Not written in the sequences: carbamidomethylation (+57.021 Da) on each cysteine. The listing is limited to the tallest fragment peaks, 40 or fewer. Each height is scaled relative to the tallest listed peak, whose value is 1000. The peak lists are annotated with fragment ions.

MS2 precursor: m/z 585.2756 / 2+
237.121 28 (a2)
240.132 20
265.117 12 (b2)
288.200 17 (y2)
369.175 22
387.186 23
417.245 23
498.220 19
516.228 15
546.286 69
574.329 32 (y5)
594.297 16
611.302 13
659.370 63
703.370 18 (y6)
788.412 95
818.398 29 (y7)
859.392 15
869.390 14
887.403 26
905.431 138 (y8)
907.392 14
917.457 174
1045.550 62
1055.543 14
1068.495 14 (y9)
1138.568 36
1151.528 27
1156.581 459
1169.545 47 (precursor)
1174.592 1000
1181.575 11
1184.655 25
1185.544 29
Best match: TYSDEASQLR (confidence 0.90)
Modifications: none
Chemical formula: C48H76N14O20
Monoisotopic mass: 1168.5360 Da
Mass error: +0.5 ppm
Share of listed intensity explained: 13%
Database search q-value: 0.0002
Protein's organism: Mus musculus

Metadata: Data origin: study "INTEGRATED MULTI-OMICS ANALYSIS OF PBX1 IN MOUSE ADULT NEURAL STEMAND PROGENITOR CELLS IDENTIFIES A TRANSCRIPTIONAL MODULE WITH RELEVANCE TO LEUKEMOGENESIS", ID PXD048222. The sample under study is from Mus musculus. Proteins were proteolysed with trypsin. Acquisition was done on timsTOF Pro 2. Fragment peaks have been charge-reduced to 1+ wherever their charge could be determined.